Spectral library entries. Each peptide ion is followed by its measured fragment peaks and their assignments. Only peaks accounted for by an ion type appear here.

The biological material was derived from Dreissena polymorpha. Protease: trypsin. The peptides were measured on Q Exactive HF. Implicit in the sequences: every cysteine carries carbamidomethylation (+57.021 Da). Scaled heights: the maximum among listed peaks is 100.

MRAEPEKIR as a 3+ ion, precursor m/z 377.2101
84.045	44	immonium E-H2O
84.081	100	immonium K-NH3
86.097	68	immonium L/I
102.055	28	immonium E
104.053	10	immonium M
112.087	9	immonium R-NH3
158.093	9	y1-NH3
175.119	93	y1
200.139	17	y3-NH3++
271.122	10	b2-NH3
288.203	32	y2
321.699	16	y5++
359.185	9	b3
416.297	42	y3
460.233	29	a4
488.230	51	b4
527.329	9	y4-H2O
545.340	27	y4
642.392	8	y5
Probability: 99%

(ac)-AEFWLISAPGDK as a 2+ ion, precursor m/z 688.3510
102.055	20	immonium E
114.055	18	b1
120.081	57	immonium F
129.102	14	y1-H2O
130.086	9	y1-NH3
147.112	17	y1
159.092	68	immonium W
243.097	58	b2
262.140	8	y2
270.108	13	internal-PGD
334.154	12	internal-FW
362.170	16	a3
390.165	63	b3
398.203	12	y4-H2O
416.213	100	y4
487.251	24	y5
574.281	30	y6
576.243	23	b4
800.451	29	y8
986.527	11	y9
Probability: 99%

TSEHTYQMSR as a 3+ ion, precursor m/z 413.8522
101.071	10	immonium Q
110.071	100	immonium H
136.076	71	immonium Y
175.119	30	y1
189.088	12	b2
221.103	8	internal-HT-H2O
239.114	12	internal-HT
249.098	9	internal-EH-H2O
262.150	10	y2
267.109	10	internal-EH
354.139	7	internal-SEH
393.190	14	y3
452.707	13	y7-H2O++
504.224	10	y4-NH3
521.252	14	y4
684.315	22	y5
785.362	33	y6
Probability: 99%

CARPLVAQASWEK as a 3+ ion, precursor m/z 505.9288
129.102	65	y1-H2O
130.086	11	y1-NH3
133.043	8	a1
143.117	11	internal-VA-CO
147.113	35	y1
159.092	27	immonium W
171.111	8	internal-VA
200.103	9	internal-AQ
258.144	20	y2-H2O
276.156	9	y2
299.661	10	b5++
388.177	24	b3
462.235	9	y3
549.268	22	y4
570.318	32	a5
598.312	100	b5
620.302	38	y5
669.384	40	a6
697.378	45	b6
731.332	25	y6-NH3
748.363	9	y6
768.421	19	b7
819.396	21	y7
Probability: 99%